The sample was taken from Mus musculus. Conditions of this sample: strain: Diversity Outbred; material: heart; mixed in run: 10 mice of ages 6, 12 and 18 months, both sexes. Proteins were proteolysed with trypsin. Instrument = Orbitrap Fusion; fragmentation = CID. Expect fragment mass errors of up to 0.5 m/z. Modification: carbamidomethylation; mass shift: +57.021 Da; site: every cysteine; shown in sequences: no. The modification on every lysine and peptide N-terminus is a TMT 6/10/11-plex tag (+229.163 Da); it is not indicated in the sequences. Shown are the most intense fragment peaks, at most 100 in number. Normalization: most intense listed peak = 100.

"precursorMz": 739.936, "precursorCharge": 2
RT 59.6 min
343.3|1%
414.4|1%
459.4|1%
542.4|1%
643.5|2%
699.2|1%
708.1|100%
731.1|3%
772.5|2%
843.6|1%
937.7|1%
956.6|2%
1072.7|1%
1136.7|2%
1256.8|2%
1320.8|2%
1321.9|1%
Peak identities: 343.3 (b1 +L), 414.4 (b2 +A), 542.4 (b3 +Q), 643.5 (b4 +T), 772.5 (b5 +E), 843.6 (b6 +A), 956.6 (b7 +L), 731.1 (precursor-H2O^2)
Top candidate: LAQTEALM[Oxidation]K
Estimated probability: 90%
Share of listed intensity explained: 11%; Peptide ends: one end was not made by the enzyme